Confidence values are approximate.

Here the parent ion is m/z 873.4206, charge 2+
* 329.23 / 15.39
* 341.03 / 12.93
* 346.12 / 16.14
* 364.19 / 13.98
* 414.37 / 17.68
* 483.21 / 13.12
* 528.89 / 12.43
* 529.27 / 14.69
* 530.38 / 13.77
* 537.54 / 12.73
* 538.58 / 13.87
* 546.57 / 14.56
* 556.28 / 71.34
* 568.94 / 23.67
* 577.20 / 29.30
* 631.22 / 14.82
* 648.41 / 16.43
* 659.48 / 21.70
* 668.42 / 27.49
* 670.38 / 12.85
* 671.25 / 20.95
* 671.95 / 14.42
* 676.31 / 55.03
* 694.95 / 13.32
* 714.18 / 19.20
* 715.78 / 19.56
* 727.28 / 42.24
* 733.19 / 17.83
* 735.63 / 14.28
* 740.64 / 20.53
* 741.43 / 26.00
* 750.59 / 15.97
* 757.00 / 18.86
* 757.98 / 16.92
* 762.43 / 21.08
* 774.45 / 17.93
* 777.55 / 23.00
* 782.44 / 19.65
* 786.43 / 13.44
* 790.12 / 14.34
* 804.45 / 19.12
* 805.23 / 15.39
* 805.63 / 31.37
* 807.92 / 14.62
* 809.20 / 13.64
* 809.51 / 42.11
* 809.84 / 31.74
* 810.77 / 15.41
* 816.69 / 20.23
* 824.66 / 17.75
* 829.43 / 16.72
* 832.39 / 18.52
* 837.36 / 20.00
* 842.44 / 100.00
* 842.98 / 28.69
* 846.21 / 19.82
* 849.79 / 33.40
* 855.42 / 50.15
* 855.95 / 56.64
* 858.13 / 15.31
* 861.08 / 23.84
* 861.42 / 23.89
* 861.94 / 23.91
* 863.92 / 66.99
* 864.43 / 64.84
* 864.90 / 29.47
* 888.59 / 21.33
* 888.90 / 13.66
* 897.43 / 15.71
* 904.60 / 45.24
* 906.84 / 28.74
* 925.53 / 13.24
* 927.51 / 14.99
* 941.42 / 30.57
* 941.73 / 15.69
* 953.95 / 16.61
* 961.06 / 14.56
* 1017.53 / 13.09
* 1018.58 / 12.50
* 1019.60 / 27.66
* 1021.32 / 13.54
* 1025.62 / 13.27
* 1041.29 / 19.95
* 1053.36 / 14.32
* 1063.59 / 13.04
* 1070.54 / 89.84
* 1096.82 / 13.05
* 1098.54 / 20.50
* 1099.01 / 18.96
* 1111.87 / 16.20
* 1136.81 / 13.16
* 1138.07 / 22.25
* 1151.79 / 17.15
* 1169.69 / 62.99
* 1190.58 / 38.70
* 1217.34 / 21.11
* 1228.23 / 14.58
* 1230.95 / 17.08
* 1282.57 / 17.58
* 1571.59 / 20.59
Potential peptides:
* YGDQIVEVDGNPLNGR [confident]
Formula: C74H116N22O27
Mass error: -6.5 ppm
Share of listed intensity explained: 32%
Bonds covered: 10 of 15
Organism: Prymnesium parvum
Neutral mass: 1744.827 Da
Labelled peaks: 346.12 -> y3 | 556.28 -> y5 | 577.20 -> b5 | 648.41 -> a6 | 670.38 -> y6 | 676.31 -> b6 | 727.28 -> y7 | 805.63 -> b7 | 842.44 -> y8 | 863.92 -> prec-H2O++ | 904.60 -> b8 | 941.42 -> y9 | 1019.60 -> b9 | 1070.54 -> y10 | 1169.69 -> y11 | 1190.58 -> b11 | 1282.57 -> y12 | 1571.59 -> b15

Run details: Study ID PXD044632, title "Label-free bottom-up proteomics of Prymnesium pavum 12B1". Sample source (organism): Prymnesium parvum. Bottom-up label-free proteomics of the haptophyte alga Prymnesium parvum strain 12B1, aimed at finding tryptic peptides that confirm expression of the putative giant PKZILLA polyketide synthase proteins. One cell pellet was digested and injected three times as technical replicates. Conditions of this sample: strain: 12B1; material: lyophilized cell pellet; extract: tryptic peptides (urea/SDS lysate). The sample was digested using trypsin. Recorded with CID fragmentation (instrument: Orbitrap Fusion). Fragment masses are of low resolution, good to about 0.5 m/z.